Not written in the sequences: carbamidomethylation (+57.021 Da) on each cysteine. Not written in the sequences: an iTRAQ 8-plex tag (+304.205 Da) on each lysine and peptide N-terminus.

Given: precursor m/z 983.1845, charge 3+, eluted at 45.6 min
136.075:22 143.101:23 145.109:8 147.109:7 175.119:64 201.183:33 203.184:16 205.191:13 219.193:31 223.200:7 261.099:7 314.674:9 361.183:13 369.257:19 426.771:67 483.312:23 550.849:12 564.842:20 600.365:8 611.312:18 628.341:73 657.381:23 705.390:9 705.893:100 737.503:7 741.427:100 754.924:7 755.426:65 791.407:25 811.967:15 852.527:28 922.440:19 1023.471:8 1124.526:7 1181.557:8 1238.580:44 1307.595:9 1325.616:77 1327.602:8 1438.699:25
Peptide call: KDLYANN[-17.0265]VLSGGTTMYPGIADR, 0.70
Fragment ions: 175.119 -> y(1)+, 361.183 -> y(3)+, 628.341 -> y(6)+, 314.674 -> y(6)++, 791.407 -> y(7)+, 922.440 -> y(8)+, 1124.526 -> y(10)+, 1181.557 -> y(11)+, 1238.580 -> y(12)+, 1325.616 -> y(13)+, 1438.699 -> y(14)+, 737.503 -> b(1)+, 369.257 -> b(1)++, 852.527 -> b(2)+, 426.771 -> b(2)++, 483.312 -> b(3)++, 564.842 -> b(4)++, 600.365 -> b(5)++, 657.381 -> b(6)++, 705.893 -> b(7)++, 755.426 -> b(8)++, 811.967 -> b(9)++, 611.312 -> y(6)-NH3+, 1307.595 -> y(13)-H2O+, 136.075 -> immonium Y

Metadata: Digestion enzyme: trypsin. The mass spectrometer was Q Exactive.